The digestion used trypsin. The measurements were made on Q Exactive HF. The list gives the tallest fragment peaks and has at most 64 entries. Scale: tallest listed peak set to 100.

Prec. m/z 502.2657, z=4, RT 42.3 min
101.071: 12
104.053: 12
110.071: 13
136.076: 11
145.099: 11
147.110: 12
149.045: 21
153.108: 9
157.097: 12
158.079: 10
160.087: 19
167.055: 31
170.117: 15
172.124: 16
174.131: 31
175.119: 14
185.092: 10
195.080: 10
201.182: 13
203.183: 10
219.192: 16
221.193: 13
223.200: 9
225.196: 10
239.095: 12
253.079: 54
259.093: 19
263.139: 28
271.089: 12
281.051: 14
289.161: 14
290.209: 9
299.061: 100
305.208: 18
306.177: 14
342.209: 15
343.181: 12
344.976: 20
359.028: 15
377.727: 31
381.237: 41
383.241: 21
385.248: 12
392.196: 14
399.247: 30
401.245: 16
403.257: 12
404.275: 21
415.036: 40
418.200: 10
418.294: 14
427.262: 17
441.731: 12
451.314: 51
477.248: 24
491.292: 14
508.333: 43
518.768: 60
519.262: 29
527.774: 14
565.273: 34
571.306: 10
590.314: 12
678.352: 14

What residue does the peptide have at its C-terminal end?
R, that is, arginine.

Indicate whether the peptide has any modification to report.
Yes. To be listed: an iTRAQ 8-plex tag on the N-terminus.

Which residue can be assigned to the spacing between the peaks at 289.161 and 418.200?
The match is glutamate (E): gap 129.039, residue mass 129.043.

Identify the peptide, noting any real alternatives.
[iTRAQ8plex]-IHQAVQESMIFENR
Confidence: high
Close rivals: -

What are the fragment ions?
175.12	y1
289.16	y2
418.20	y3
565.27	y4
678.35	y5
418.29	b1
342.21	b3^2
377.73	b4^2
427.26	b5^2
491.29	b6^2
590.31	b8-18^2
101.07	immonium Q
104.05	immonium M
110.07	immonium H